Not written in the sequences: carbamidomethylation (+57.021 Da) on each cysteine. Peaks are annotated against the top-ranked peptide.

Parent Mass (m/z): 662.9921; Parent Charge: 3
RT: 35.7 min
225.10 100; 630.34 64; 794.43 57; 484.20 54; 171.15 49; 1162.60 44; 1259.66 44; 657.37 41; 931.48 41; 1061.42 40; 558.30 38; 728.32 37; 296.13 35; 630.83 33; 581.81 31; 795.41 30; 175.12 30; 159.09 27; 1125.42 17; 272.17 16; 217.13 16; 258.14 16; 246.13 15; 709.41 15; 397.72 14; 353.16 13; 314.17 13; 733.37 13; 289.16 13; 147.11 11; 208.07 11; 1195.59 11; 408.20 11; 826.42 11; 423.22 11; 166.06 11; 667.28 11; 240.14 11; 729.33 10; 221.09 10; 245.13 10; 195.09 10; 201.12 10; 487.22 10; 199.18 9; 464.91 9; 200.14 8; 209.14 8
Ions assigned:
mz,ion
147.11,y1
423.22,y3
1162.60,y10
581.81,y10(2+)
1259.66,y11
630.34,y11(2+)
225.10,b2
296.13,b3
353.16,b4
484.20,b5
728.32,b7
258.14,y2-H2O
217.13,internal-PF-CO
240.14,internal-PAA
245.13,internal-PF
Leading candidate: SHAGMPFPPAAKKEDFEK (90%)
Mods: none; Error: -6.3 ppm; Bond coverage: 8 of 17; Source protein: Arginine kinase (DPMN_045310, A0A9D4I1A3); Precursor neutral mass: 1985.954 Da

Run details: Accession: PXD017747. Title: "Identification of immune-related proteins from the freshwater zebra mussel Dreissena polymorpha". This sample is of Dreissena polymorpha origin. The peptides come from proteins digested with trypsin. The experiment used Q Exactive HF as its mass spectrometer.